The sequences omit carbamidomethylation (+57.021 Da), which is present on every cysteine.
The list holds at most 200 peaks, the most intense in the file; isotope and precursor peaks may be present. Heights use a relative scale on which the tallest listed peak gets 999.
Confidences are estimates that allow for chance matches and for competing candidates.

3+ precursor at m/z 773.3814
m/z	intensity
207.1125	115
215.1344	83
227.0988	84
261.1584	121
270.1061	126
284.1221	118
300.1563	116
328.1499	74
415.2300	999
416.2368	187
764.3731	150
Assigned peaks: 261.1584: y2 +NK, 415.2300: y4 +PG, 300.1563: b3 +IEG, 270.1061: int DPG, 284.1221: int GPE, 416.2368: y4 isotope
Putative peptide: IEGIENIGPEFLNQSFDPGNK
Confidence in the match: tentative
Also possible: LEGLENIGPEFLNQSFDPGNK, speculative
The sequence fits with Ile and with Leu.
Precursor neutral mass: 2317.122 Da

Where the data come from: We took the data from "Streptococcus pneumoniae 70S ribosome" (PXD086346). The sample was prepared from Streptococcus pneumoniae TIGR4. The sample: strain: TIGR4; material: purified 70S ribosome; genotype: wild type; extract: in-gel trypsin digest, three gel slices. Proteolysis: trypsin. The data come from Q Exactive HF.